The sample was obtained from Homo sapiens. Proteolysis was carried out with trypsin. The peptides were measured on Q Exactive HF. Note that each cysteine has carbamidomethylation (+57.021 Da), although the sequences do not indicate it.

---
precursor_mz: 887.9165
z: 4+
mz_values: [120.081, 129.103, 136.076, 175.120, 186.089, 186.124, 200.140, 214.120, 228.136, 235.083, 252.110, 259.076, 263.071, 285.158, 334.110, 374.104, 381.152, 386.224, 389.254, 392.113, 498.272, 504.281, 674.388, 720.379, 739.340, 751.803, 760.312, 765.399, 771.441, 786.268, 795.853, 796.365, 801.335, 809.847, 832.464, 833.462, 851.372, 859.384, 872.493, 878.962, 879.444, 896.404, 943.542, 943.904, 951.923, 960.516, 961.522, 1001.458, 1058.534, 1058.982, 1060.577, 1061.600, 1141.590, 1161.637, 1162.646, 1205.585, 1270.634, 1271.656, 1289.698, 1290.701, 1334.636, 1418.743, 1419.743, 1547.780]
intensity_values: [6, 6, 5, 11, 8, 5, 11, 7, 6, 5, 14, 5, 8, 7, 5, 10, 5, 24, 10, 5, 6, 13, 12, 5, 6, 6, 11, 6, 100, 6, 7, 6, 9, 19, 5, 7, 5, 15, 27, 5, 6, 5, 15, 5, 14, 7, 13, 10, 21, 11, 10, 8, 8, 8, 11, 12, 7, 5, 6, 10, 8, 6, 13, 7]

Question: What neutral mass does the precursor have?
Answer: It is 3547.637 Da, since (m/z − 1.00728) × 4 gives that value.

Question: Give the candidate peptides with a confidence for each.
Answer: NHEEEM[Oxidation]KEFSNQVVGQVNVEM[Oxidation]DATPGIDLTR (prob. 99%)

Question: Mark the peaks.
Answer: y1+ = 175.120 | y3+ = 389.254 | y4+ = 504.281 | y6+ = 674.388 | y7+ = 771.441 | y7++ = 386.224 | y8+ = 872.493 | y11+ = 1205.585 | y12+ = 1334.636 | b2+ = 252.110 | b3+ = 381.152 | b6+ = 786.268 | b12++ = 760.312 | b13++ = 809.847 | b14++ = 859.384 | b16++ = 951.923 | b17++ = 1001.458 | y3-H2O++ = 186.124 | y11-CH4SO+ = 1141.590 | y12-CH4SO+ = 1270.634 | b2-NH3+ = 235.083 | b12-NH3++ = 751.803 | b13-NH3++ = 801.335 | internal-GQ = 186.089 | internal-QV-CO = 200.140 | internal-VN = 214.120 | internal-QV = 228.136 | internal-M[Oxidation]D = 263.071 | internal-VGQ = 285.158 | internal-M[Oxidation]DA = 334.110 | internal-EM[Oxidation]D-H2O = 374.104 | internal-EM[Oxidation]D = 392.113 | immonium F = 120.081

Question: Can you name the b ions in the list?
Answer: b2, b3, b6, b12, b13, b14, b16 and b17.